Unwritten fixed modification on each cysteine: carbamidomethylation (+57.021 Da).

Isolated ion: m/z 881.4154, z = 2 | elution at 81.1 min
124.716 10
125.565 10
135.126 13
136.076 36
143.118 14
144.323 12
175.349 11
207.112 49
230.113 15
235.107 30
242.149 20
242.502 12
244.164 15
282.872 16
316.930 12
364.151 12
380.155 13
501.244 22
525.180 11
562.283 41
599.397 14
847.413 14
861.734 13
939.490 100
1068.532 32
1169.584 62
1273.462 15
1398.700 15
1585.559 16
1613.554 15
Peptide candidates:
#1 AYETQTEPVLEYYR, 0.90
Mods: none | Molecular formula: C80H116N18O27 | Monoisotopic mass: 1760.8257 Da | Precursor mass error: -5.4 ppm | Share of listed intensity explained: 55% | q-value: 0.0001 | Organism: Sparus aurata | Neutral mass: 1760.816 Da
What each peak is: y3 (501.244), y7 (939.490), y8 (1068.532), y9 (1169.584), y11 (1398.700), b2 (235.107), b3 (364.151), a2 (207.112), internal TQ (230.113), Imm-Y (136.076)

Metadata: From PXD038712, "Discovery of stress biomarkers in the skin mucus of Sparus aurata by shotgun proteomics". The biological source of the sample is Sparus aurata. Conditions of this sample: material: skin mucus; treatment: hypoxia. Digestion of the proteins employed trypsin. Acquisition instrument: Q Exactive.